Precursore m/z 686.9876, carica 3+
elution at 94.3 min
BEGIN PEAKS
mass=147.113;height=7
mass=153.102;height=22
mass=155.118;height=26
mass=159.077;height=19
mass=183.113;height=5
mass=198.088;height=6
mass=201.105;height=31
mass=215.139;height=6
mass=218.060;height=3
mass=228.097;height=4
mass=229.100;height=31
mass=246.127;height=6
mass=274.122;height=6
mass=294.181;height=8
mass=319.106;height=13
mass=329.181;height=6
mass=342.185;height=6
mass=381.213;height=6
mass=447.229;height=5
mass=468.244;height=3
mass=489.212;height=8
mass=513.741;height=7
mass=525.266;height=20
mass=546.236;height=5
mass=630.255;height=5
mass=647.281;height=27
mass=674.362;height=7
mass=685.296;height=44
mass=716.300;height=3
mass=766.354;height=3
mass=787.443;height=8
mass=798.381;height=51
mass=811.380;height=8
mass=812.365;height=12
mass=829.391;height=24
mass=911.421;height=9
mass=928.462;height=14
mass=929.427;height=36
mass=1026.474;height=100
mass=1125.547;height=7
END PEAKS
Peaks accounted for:
- 147.113: y1
- 159.077: b1
- 198.088: b2-H2O
- 201.105: int PM-CO
- 218.060: int GC[Carbamidomethyl]
- 229.100: int PM
- 246.127: int C[Carbamidomethyl]L-CO
- 274.122: int C[Carbamidomethyl]L
- 294.181: y2
- 342.185: int PML
- 381.213: y3
- 468.244: y4
- 489.212: b4
- 513.741: y9++
- 525.266: y5
- 685.296: y6
- 798.381: y7
- 929.427: y8
- 1026.474: y9
- 1125.547: y10
Possible peptides:
- [Carbamidomethyl]-TGC[Carbamidomethyl]LNMSLVPMLC[Carbamidomethyl]GSSFK (0.25)
- TGC[Carbamidomethyl]LNM[Carbamidomethyl]SLVPMLC[Carbamidomethyl]GSSFK (0.25)
These differ only in where the modification sits.
Neutral mass: 2057.941 Da

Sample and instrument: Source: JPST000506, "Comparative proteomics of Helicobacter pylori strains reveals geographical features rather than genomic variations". Conditions of this sample: organism: Helicobacter pylori. Digestion of the proteins employed trypsin.